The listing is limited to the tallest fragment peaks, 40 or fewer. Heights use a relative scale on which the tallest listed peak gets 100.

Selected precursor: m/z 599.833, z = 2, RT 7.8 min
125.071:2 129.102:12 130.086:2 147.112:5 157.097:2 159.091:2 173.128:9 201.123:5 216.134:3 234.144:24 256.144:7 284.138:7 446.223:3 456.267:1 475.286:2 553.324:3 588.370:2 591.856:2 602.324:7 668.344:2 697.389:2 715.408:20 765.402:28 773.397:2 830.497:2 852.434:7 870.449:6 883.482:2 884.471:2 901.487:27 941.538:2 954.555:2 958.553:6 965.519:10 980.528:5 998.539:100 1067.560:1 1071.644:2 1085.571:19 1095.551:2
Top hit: LSPWIRPDSK
Reliability: 0.99
Mods: none; Formula: C55H87N15O15; Explained intensity: 86%; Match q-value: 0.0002; Order not fixed by the main ion series: P7-D8
What each peak is:
- y1-H2O, 129.102
- y1-NH3, 130.086
- y1, 147.112
- immonium W, 159.091
- a2, 173.128
- b2, 201.123
- y2-H2O, 216.134
- y2, 234.144
- int PW-CO, 256.144
- int PW, 284.138
- y4, 446.223
- int PWIR, 553.324
- y5, 602.324
- y6, 715.408
- int PWIRPD, 765.402
- y7-H2O, 883.482
- y7, 901.487
- b8, 965.519
- y8-H2O, 980.528
- y8, 998.539
- y9-H2O, 1067.560
- y9, 1085.571

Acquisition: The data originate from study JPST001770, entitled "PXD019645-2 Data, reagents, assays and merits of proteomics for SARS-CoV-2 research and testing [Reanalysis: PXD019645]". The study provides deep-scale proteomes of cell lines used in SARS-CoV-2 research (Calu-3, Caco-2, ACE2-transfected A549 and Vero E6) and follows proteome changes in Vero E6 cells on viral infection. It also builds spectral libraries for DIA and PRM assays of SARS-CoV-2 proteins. Protein digestion was performed with trypsin. MS/MS acquired on Orbitrap Fusion Lumos.